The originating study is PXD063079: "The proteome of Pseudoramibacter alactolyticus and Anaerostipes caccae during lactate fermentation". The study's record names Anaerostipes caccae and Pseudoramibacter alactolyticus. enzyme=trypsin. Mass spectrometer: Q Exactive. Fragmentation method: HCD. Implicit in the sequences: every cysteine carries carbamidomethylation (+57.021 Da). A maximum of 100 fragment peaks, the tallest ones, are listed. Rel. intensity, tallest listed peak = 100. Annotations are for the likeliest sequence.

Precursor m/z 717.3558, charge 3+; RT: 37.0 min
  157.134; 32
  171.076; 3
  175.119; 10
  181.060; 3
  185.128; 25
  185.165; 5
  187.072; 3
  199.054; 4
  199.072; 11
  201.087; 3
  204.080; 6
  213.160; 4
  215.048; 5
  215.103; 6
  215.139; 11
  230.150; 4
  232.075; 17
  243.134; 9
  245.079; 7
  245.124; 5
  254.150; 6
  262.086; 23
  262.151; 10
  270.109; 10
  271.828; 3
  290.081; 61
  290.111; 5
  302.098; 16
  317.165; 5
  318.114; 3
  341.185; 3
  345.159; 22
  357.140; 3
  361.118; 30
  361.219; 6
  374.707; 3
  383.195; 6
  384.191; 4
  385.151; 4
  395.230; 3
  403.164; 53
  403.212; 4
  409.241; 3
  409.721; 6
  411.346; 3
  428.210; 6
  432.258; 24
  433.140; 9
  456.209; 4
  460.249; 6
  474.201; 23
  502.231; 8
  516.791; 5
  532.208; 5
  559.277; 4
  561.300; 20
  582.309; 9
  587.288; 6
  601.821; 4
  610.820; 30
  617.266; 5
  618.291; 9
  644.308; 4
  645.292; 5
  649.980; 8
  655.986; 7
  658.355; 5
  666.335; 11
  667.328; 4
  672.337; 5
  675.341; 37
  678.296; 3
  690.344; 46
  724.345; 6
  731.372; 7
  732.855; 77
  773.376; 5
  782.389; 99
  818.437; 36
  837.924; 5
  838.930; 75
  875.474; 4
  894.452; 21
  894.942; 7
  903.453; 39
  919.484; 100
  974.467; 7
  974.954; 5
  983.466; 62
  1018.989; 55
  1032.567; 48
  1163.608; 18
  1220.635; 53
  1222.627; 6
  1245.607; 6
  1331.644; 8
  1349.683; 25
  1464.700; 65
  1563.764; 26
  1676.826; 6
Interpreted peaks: 919.484 (y8+), 782.389 (y14++), 732.855 (y13++), 838.930 (y15++), 1464.700 (y13+), 983.466 (y17++), 290.081 (int(CE)), 1018.989 (y18++), 1220.635 (y11+), 403.164 (int(CEL)), 1032.567 (y9+), 690.344 (y6+), 903.453 (y16++), 675.341 (y12++), 818.437 (y7+), 157.134 (a2+), 361.118 (int(ACE)), 610.820 (y11++), 1563.764 (y14+), 185.128 (b2+), 1349.683 (y12+), 432.258 (y4+), 262.086 (int(CE-CO)), 474.201 (b4+), 345.159 (b3+), 894.452 (y16-H2O++), 561.300 (y5+), 1163.608 (y10+), 232.075 (int(AC)), 302.098 (int(DEG)), 215.139 (int(IT)), 666.335 (y12-H2O++), 262.151 (y2+), 175.119 (y1+), 582.309 (y10++), 433.140 (int(DEGM)), 243.134 (int(EL)), 502.231 (int(CELV)), 245.079 (int(DE)), 894.942 (y16-NH3++), 974.467 (y17-H2O++), 361.219 (y3+), 587.288 (b5+), 460.249 (y8++), 409.721 (y7++), 204.080 (int(AC-CO)), 215.103 (int(VD)), 724.345 (y13-NH3++), 317.165 (a3+), 516.791 (y9++), 974.954 (y17-NH3++), 672.337 (y6-H2O+), 245.124 (y2-NH3+), 185.165 (int(LV-CO)), 773.376 (y14-H2O++), 230.150 (int(TK)), 213.160 (int(LV)), 385.151 (int(CEL-H2O)), 318.114 (int(EGM)), 187.072 (int(EG)), 201.087 (int(EA))
Interpretation: IACELVDEGMITKEEAVSR [0.99]
Monoisotopic mass: 2149.0395 Da
Error: +2.8 ppm
Intensity explained: 88%
Backbone bonds with an ion: 18 of 18
Protein: Pyruvate, phosphate dikinase (ppdK, B0MAG9)
Measured neutral mass: 2149.046 Da
Order not shown by the fragments: none